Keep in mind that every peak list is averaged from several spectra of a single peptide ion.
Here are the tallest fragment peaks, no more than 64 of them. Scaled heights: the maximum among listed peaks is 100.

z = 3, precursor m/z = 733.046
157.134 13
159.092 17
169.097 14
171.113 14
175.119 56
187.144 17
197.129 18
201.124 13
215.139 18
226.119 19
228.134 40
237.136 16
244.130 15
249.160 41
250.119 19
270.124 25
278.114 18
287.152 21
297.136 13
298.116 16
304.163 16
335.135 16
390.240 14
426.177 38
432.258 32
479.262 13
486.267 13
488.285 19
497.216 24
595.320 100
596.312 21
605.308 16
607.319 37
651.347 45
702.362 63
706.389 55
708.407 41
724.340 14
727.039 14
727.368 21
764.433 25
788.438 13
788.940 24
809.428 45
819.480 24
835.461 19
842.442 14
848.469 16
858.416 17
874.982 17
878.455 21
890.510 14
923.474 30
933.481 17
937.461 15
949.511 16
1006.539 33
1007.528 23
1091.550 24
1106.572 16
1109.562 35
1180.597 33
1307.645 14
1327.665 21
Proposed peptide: HVEIQVLADGQGN[Deamidated]AIYLAER, 98%
Modifications: deamidation on N13; Formula: C96H153N27O32; Monoisotopic mass: 2196.1175 Da; Matched intensity: 28%; Bond coverage: 13 of 19; Source protein: Biotin carboxylase (accC, P24182); Position in protein: 209-228
Peak annotations:
157.134 13 ?
159.092 17 ?
169.097 14 ?
171.113 14 ?
175.119 56 y1
187.144 17 ?
197.129 18 ?
201.124 13 ?
215.139 18 ?
226.119 19 ?
228.134 40 ?
237.136 16 b2
244.130 15 ?
249.160 41 ?
250.119 19 ?
270.124 25 ?
278.114 18 ?
287.152 21 ?
297.136 13 ?
298.116 16 ?
304.163 16 y2
335.135 16 ?
390.240 14 int IYL
426.177 38 ?
432.258 32 ?
479.262 13 b4
486.267 13 ?
488.285 19 y4
497.216 24 ?
595.320 100 ?
596.312 21 ?
605.308 16 ?
607.319 37 b5
651.347 45 y5
702.362 63 ?
706.389 55 b6
708.407 41 ?
724.340 14 ?
727.039 14 prec-H2O+++
727.368 21 prec-NH3+++
764.433 25 y6
788.438 13 ?
788.940 24 ?
809.428 45 ?
819.480 24 b7
835.461 19 y7
842.442 14 ?
848.469 16 ?
858.416 17 ?
874.982 17 ?
878.455 21 ?
890.510 14 b8
923.474 30 ?
933.481 17 y8-NH3
937.461 15 ?
949.511 16 ?
1006.539 33 ?
1007.528 23 y9
1091.550 24 ?
1106.572 16 ?
1109.562 35 ?
1180.597 33 ?
1307.645 14 y12
1327.665 21 ?

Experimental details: The sample was prepared from Escherichia coli. Fragment ions were generated by HCD.